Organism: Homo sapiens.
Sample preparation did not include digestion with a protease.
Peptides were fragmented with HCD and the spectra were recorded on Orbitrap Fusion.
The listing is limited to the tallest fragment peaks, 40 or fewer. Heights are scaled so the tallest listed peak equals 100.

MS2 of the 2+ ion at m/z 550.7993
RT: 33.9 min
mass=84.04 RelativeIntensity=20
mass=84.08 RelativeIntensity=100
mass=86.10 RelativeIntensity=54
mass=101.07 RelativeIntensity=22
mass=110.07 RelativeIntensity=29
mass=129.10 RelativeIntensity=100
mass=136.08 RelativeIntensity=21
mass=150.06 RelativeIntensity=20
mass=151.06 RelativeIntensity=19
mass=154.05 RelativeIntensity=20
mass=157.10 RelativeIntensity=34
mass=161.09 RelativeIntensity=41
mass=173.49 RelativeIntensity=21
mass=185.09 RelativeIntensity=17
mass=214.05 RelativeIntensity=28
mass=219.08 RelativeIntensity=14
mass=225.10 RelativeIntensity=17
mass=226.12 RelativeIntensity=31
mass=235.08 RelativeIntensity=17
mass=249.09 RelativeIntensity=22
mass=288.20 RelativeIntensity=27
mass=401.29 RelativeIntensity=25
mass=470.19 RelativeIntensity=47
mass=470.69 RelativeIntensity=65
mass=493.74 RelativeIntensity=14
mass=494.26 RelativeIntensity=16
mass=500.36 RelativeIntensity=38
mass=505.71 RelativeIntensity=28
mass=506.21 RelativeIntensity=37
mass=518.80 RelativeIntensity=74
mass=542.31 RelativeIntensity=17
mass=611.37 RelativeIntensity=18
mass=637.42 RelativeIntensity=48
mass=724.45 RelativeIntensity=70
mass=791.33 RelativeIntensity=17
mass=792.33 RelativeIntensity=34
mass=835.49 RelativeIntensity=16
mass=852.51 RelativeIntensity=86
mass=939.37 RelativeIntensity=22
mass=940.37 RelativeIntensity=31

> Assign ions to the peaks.
y2: 288.20
y3: 401.29
y4: 500.36
y5: 637.42
y6: 724.45
y7: 852.51
b2: 249.09
y7-NH3: 835.49
b2-CH4SO: 185.09
parent-CH4SO 2+: 518.80
imm. Q-NH3: 84.04
imm. L/I: 86.10
imm. Q: 101.07
imm. H: 110.07

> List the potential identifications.
TM(ox)QSHVIRL - very high, 99%

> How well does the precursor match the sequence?
The m/z calculates to 550.7977, so the error is +2.9 ppm.